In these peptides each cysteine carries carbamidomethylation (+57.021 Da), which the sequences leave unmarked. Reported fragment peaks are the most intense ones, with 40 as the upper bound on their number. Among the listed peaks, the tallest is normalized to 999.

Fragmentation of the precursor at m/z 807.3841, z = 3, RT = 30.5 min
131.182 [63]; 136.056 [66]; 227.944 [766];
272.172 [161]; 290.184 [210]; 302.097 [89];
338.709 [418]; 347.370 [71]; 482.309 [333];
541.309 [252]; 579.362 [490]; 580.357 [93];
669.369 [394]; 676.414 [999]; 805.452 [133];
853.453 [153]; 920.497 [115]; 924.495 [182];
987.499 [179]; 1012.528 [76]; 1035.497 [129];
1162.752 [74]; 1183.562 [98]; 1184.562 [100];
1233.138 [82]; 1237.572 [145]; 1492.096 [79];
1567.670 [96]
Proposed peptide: IVRGDQPSASGDSDDDEPPPLPR
Confidence in the match: very high
PTMs: none; Molecular formula: C100H158N30O40; Mass error: +2.2 ppm; Cleavages seen: 11 of 22; From protein: Membrane-associated progesterone receptor component 1 (PGRMC1, A0A0P6JGD8)
Explained peaks: y2 (272.172) | y5++ (290.184) | y6++ (338.709) | y4 (482.309) | b5 (541.309) | y5 (579.362) | b6 (669.369) | y6 (676.414) | y7 (805.452) | b8 (853.453) | b9 (924.495) | y9 (1035.497) | b12 (1183.562) | b12 M+1 (1184.562) | y11 (1237.572) | y15 (1567.670)

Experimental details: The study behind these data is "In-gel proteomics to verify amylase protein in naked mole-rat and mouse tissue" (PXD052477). The study covers Mus musculus and Heterocephalus glaber. Recorded for this sample: extract: in-gel tryptic digest. Proteolysis: trypsin. Mass spectrometer Orbitrap Exploris 480, fragmentation HCD.